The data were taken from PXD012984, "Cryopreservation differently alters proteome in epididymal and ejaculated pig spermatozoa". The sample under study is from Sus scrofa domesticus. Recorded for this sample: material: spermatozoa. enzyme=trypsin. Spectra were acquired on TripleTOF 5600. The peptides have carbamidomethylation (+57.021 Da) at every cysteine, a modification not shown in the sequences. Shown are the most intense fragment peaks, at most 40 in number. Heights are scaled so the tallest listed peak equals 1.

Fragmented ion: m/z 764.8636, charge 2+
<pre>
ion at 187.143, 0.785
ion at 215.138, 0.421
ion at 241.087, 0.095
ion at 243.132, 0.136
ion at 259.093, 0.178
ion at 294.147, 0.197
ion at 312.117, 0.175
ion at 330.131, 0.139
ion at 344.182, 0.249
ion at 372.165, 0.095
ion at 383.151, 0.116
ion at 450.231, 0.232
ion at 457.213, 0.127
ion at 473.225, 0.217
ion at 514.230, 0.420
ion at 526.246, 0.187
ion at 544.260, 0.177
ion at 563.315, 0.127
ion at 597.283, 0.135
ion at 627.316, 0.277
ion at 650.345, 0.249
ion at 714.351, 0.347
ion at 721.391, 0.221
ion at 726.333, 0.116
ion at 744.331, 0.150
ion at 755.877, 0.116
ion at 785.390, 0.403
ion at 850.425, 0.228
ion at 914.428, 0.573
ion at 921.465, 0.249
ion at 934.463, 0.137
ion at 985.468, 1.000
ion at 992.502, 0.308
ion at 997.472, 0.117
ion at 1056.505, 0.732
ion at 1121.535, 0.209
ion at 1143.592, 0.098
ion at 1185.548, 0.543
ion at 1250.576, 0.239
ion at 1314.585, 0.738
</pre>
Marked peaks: 294.147 = y2+ +M(+15.99)K; 457.213 = y3+ +Y; 514.230 = y4+ +G; 627.316 = y5+ +L; 714.351 = y6+ +S; 785.390 = y7+ +A; 914.428 = y8+ +E; 985.468 = y9+ +A; 1056.505 = y10+ +A; 1185.548 = y11+ +E; 1314.585 = y12+ +E; 215.138 = b2+ +TL; 344.182 = b3+ +E; 473.225 = b4+ +E; 544.260 = b5+ +A; 744.331 = b7+ +AE; 450.231 = y4-CH4SO+; 563.315 = y5-CH4SO+; 721.391 = y7-CH4SO+; 850.425 = y8-CH4SO+; 921.465 = y9-CH4SO+; 992.502 = y10-CH4SO+; 526.246 = b5-H2O+; 597.283 = b6-H2O+; 726.333 = b7-H2O+; 997.472 = b10-H2O+; 187.143 = a2+; 243.132 = int(LE); 259.093 = int(EE); 312.117 = int(EEA-H2O); 330.131 = int(EEA)
Proposed sequence: TLEEAAEASLGYM(+15.99)K
Confidence: 99%
Mods: oxidation on M13 | Chemical formula: C65H105N15O25S | Precursor error: -0.0 ppm | Bond coverage: 11 of 13 | Observed mass: 1527.713 Da | Order taken from the database: T1-L2, M13-K14